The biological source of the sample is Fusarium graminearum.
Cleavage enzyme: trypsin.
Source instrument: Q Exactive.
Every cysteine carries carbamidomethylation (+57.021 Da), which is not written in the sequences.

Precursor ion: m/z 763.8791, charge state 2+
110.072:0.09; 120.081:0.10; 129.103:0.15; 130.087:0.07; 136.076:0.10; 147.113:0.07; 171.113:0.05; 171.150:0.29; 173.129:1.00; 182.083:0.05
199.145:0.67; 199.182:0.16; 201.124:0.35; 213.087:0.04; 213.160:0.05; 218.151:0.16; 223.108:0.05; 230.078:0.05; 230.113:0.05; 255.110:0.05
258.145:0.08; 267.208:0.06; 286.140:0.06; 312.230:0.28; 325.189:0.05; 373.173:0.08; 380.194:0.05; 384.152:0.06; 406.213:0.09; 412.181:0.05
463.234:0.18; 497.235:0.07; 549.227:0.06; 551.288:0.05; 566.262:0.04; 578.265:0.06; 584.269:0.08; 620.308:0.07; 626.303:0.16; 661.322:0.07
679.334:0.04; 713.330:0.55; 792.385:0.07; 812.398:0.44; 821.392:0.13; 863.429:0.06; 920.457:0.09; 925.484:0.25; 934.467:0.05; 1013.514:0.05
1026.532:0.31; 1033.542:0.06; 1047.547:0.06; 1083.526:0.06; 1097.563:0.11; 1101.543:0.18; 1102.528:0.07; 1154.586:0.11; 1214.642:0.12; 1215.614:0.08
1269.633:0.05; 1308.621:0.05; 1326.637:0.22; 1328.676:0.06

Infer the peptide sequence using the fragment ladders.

The precursor is at m/z 763.8791, its charge is 2+, and its neutral mass is 1525.744 Da.

The y ladder begins at 19.018 (water plus a proton) and is read from the C-terminus:
y1 147.113: +128.095 = K
y2 218.151: +71.038 = A
y4 406.213: +188.062 = a gap that may be G + M, or S + T (this step gives no order)
y5 463.234: +57.021 = G
y6 626.303: +163.069 = Y
y7 713.330: +87.027 = S
y8 812.398: +99.068 = V
y9 925.484: +113.086 = L/I
y10 1026.532: +101.048 = T
y11 1097.563: +71.031 = A
y12 1154.586: +57.023 = G
y14 1326.637: +172.051 = a gap that may be D + G (this step gives no order)
Subtracting the last y ion from MH+: 200.11 = a gap that may be L/I + S, or T + V (this step gives no order)

From the N-terminus, the b series, with one proton (1.007) as its origin:
b2 201.124: +200.117 = a gap that may be L/I + S, or T + V (this step gives no order)
b3 258.145: +57.021 = G
b4 373.173: +115.028 = possibly D

From these steps alone: [200.117]G[115.028]GATLVSYG[188.062]AK. L stands for leucine or isoleucine, which have the same mass.

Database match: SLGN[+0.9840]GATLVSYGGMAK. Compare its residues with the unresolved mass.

SL weighs 200.116, for the gap of 200.117.
N[+0.9840] weighs 115.027, for the gap of 115.028.
GM weighs 188.062, for the gap of 188.062.
Whole peptide: calculated 1525.745 Da, measured 1525.744.

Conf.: almost certain, 99%
Identified fragments: 129.103 (y1-H2O) | 130.087 (y1-NH3) | 136.076 (immonium Y) | 147.113 (y1) | 171.113 (int. LG) | 173.129 (a2) | 201.124 (b2) | 213.160 (int. LV) | 218.151 (y2) | 230.078 (int. GN[+0.9840]G) | 230.113 (int. GAT) | 258.145 (b3) | 286.140 (int. LGN[+0.9840]) | 373.173 (b4) | 406.213 (y4) | 412.181 (b5-H2O) | 463.234 (y5) | 584.269 (b7-H2O) | 626.303 (y6) | 713.330 (y7) | 812.398 (y8) | 925.484 (y9) | 1026.532 (y10) | 1097.563 (y11) | 1154.586 (y12) | 1308.621 (y14-H2O) | 1326.637 (y14)